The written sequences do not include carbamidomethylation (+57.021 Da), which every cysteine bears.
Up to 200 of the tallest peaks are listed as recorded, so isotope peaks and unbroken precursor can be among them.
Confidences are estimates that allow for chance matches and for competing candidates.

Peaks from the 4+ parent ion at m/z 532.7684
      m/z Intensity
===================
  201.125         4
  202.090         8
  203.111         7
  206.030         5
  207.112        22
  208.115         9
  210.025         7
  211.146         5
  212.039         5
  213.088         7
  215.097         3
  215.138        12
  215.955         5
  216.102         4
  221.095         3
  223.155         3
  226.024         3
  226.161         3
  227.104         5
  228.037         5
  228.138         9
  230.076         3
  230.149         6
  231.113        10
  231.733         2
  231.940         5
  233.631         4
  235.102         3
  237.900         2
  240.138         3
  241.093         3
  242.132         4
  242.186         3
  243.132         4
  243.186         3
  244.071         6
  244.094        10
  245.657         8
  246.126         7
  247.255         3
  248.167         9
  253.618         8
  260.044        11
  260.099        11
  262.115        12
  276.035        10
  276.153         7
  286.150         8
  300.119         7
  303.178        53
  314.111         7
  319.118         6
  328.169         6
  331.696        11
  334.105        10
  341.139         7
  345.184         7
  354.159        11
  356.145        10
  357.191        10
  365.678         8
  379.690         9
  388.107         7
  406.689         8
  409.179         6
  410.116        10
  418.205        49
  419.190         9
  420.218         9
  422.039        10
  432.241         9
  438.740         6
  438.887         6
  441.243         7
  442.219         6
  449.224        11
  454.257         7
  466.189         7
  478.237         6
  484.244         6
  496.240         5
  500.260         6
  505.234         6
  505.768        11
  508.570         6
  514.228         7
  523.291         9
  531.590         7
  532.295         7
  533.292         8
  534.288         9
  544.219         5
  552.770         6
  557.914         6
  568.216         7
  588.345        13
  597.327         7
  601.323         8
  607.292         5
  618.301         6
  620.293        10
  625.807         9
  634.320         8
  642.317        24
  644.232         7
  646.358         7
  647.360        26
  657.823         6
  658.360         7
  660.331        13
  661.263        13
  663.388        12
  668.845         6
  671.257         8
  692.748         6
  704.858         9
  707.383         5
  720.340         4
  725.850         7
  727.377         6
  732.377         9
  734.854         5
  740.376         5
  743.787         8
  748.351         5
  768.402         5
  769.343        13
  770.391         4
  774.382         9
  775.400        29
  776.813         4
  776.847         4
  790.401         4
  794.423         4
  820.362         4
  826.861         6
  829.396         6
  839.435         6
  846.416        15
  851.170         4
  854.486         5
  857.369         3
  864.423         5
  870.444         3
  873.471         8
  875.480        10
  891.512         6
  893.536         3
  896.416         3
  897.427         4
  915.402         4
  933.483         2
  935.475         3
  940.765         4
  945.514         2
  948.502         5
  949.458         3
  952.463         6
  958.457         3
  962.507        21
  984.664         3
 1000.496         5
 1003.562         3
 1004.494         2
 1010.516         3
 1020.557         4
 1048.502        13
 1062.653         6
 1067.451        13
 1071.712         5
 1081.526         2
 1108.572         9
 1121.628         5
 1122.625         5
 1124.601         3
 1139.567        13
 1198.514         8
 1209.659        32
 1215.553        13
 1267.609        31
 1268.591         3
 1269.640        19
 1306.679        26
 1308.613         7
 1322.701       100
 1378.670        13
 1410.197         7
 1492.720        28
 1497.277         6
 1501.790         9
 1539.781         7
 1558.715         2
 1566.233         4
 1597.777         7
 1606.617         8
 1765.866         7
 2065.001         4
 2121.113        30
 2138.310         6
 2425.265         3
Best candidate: EEIKPRQEEELSELDQR [99%]
Modified residues: none | Elemental formula: C88H146N26O35 | Calculated monoisotopic mass: 2127.0444 Da | Precursor error: +0.0 ppm | Matched intensity: 13% | Bond coverage: 9 of 16 | Protein match: Large ribosomal subunit protein bL32m (MRPL32, P25348) | Taxon: Saccharomyces cerevisiae | Precursor neutral mass: 2127.044 Da | Order not fixed by the main ion series: I3-P5, R6-Q7, E10-S12, Q16-R17
Ion assignments: 286.150 = y2-NH3+, 303.178 = y2+, 418.205 = y3+, 432.241 = b7-H2O++, 441.243 = b7++, 505.768 = b8++, 597.327 = b5+, 625.807 = b10-H2O++, 642.317 = y5-H2O+, 660.331 = y5+, 935.475 = y15++, 1010.516 = b8+, 1139.567 = b9+, 1597.777 = b13+

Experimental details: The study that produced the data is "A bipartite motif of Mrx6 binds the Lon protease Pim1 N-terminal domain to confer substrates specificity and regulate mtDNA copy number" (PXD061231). The sample was obtained from Saccharomyces cerevisiae. Enzyme: trypsin. Data acquired on impact II. Fragment peaks have been charge-reduced to 1+ wherever their charge could be determined.